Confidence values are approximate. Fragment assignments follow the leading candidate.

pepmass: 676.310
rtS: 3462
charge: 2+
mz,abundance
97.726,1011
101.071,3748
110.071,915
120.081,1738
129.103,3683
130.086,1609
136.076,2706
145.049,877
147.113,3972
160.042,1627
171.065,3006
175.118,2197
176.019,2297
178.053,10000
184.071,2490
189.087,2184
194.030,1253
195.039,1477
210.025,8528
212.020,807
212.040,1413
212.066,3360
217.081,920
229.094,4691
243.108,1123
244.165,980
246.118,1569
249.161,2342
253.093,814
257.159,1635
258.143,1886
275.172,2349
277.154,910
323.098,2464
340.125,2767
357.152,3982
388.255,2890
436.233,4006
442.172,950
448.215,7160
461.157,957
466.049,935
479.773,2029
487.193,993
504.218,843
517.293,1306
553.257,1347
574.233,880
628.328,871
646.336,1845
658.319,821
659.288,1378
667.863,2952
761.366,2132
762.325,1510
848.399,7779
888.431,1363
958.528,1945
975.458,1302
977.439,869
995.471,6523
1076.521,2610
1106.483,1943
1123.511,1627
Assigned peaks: 147.113 = y1+ +K; 275.172 = y2+ +Q; 388.255 = y3+ +L; 517.293 = y4+ +E; 646.336 = y5+ +E; 761.366 = y6+ +D; 848.399 = y7+ +S; 995.471 = y8+ +F; 1123.511 = y9+ +Q; 229.094 = b2+ +NN; 357.152 = b3+ +Q; 504.218 = b4+ +F; 129.103 = y1-H2O+; 130.086 = y1-NH3+; 257.159 = y2-H2O+; 258.143 = y2-NH3+; 628.328 = y5-H2O+; 1106.483 = y9-NH3+; 553.257 = y9-H2O++; 212.066 = b2-NH3+; 340.125 = b3-NH3+; 487.193 = b4-NH3+; 574.233 = b5-NH3+; 101.071 = Q immonium; 120.081 = F immonium
Possible peptides:
1) NNQFSDEELQK | 0.99
Share of listed intensity explained: 44%
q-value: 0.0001
Precursor neutral mass: 1350.605 Da
Order not fixed by the main ion series: none

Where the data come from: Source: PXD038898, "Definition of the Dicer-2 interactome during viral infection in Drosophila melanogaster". The sample originates from Drosophila melanogaster. The sample: material: whole adult flies; extract: anti-GFP immunoprecipitate. Protease used: trypsin. The instrument in this experiment was Q Exactive.